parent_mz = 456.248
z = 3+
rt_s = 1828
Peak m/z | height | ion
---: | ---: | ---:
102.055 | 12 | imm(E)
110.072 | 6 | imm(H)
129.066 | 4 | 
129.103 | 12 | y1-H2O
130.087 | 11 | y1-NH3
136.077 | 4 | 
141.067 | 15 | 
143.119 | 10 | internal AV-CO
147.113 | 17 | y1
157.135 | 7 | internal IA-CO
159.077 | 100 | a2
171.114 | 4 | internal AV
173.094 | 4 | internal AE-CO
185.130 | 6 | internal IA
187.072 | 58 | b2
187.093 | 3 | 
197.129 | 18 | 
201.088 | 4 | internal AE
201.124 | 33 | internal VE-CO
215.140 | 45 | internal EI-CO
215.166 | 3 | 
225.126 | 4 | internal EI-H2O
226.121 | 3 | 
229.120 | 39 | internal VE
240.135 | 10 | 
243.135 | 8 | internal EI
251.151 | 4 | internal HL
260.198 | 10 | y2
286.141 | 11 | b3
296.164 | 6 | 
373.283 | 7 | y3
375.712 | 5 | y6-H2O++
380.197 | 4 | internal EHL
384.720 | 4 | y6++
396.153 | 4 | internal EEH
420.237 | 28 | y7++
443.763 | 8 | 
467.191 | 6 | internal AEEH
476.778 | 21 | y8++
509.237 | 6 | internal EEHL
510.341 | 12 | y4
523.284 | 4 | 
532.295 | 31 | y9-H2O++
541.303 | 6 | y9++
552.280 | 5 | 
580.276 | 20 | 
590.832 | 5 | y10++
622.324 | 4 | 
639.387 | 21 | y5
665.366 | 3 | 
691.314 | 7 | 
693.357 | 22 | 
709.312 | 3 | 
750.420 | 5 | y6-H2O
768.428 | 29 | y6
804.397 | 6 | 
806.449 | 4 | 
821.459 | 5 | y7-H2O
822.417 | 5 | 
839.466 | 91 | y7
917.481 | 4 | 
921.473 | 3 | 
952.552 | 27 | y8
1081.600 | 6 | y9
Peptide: DAVEIAEEHLLK (high, 99%)
PTMs: none; Molecular formula: C60H99N15O21; Explained intensity: 82%; Bonds covered: 10 of 11; Measured neutral mass: 1365.722 Da; Peptide ends: one end was not made by the enzyme

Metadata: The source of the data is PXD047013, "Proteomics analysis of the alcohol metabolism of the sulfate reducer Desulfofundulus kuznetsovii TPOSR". Sample species: Desulfofundulus sp. TPOSR. The sample: strain: TPOSR (DSM 110707); genome: GCF_011393055.1; material: cells; treatment: methanol (20 mM) as electron donor; time: mid-exponential phase. Enzyme: trypsin. The peptide ions were fragmented by HCD; the mass spectrometer was Orbitrap Exploris 480.